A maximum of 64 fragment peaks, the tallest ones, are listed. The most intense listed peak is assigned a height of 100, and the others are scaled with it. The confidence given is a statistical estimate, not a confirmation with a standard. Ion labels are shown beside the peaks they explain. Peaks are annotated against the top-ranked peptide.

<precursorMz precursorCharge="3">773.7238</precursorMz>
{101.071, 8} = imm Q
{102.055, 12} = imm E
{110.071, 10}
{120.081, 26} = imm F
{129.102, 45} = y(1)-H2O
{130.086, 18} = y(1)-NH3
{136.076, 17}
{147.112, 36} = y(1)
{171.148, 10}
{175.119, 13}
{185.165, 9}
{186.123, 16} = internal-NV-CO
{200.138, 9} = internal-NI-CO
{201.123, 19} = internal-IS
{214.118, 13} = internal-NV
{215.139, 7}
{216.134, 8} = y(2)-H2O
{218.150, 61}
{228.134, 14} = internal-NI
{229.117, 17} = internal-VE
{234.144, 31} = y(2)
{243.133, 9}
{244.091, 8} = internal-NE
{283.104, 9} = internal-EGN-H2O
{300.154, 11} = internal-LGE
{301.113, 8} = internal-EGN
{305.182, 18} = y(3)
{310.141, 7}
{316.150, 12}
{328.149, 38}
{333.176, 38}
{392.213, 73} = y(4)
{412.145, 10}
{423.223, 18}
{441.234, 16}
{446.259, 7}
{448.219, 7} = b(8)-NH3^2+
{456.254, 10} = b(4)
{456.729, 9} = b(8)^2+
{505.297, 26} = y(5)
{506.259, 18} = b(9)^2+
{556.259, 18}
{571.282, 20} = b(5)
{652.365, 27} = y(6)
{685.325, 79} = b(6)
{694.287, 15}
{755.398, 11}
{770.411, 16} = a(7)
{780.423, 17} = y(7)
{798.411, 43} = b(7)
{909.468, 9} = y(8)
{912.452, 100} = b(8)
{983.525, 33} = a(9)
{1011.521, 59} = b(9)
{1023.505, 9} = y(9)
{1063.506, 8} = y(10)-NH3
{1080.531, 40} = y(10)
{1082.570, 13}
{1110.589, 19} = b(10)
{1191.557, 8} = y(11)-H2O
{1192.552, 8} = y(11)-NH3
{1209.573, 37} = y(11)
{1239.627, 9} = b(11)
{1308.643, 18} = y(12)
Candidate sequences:
1. RLGEDNINVVEGNEQFISASK: 99%
PTMs: none; Molecular formula: C98H159N29O36; Calculated mass: 2318.1503 Da; Precursor error: -0.3 ppm; Protein match: Serine protease 1 (PRSS1, P00760); Residues: 72-92

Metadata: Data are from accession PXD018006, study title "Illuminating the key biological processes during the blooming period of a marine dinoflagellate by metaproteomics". Species: Prorocentrum donghaiense. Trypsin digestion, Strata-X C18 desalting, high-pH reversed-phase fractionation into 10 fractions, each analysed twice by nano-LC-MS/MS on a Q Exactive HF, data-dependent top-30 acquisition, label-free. The sample: material: cells (field phytoplankton); setting: coastal sea, dinoflagellate bloom area; extract: tryptic peptides, high-pH reversed-phase fraction. Proteolysis was carried out with trypsin. For these measurements the instrument was Q Exactive HF and fragmentation was done by HCD.